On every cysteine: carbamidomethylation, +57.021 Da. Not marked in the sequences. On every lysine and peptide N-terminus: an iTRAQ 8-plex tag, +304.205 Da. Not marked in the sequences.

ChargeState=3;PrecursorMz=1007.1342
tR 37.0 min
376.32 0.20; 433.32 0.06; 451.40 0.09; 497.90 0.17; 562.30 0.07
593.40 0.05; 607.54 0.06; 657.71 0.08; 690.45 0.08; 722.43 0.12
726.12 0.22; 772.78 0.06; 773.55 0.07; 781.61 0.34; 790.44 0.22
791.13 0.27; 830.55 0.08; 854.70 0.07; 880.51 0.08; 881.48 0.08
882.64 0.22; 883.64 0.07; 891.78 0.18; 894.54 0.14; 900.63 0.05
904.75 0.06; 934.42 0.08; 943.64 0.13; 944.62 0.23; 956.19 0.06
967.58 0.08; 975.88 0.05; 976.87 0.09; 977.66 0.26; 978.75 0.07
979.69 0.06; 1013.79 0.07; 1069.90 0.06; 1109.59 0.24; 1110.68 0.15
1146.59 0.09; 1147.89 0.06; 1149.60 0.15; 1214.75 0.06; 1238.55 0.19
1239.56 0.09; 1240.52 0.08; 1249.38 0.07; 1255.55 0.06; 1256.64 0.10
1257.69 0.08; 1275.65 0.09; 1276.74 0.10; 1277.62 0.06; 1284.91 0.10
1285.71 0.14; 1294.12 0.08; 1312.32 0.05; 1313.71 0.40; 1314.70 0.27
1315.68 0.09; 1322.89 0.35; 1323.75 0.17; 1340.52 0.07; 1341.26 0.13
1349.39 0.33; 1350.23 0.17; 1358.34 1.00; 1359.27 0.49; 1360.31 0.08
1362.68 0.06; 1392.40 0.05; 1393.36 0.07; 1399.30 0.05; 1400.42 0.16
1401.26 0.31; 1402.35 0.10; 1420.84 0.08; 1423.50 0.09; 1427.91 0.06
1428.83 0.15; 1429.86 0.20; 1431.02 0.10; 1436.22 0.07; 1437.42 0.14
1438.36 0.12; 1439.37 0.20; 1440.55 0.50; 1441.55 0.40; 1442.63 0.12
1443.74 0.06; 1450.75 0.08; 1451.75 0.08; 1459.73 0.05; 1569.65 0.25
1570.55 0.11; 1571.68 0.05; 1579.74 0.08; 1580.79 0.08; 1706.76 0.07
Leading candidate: AGCECLNESDEHGFDNCLRK
Certainty: 99%
Explained intensity: 41%
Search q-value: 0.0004
Source protein: Thioredoxin-like protein 1 (Txnl1, Q920J4)
Residues: 133-152
Measured neutral mass: 3018.381 Da
Residues the ladder does not order: C5-E8, S9-D10, C17-L18
Peak identities:
b10 1440.55
y8 1313.71
b10+i 1441.55
y19^2 1322.89
y10-H2O^2 781.61
y8+i 1314.70
b11 1569.65
y6 1109.59
b13^2 or y12-H2O^2 882.64
y9^2 726.12
y10^2 790.44
b1 376.32
b8 1238.55
y12^2 891.78
y5^2 497.90
y16^2 1149.60
y6+i 1110.68
b4 722.43
b11+i 1570.55
y7 1256.64
b8+i 1239.56
y1 451.40
y10 1579.74
y4 880.51
y9+i 1451.75
y10+i 1580.79
y7+i 1257.69
y9 1450.75
y18^2 1294.12
b12 1706.76
y2 607.54
b3 593.40

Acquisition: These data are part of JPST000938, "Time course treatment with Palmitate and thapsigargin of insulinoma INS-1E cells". Sample: Rattus rattus. Sample conditions: material: INS-1E insulinoma cells; strain: INS-1E. Protein digestion was performed with trypsin. Spectra from LTQ Orbitrap Velos, fragmentation method CID. Expect fragment mass errors of up to 0.5 m/z.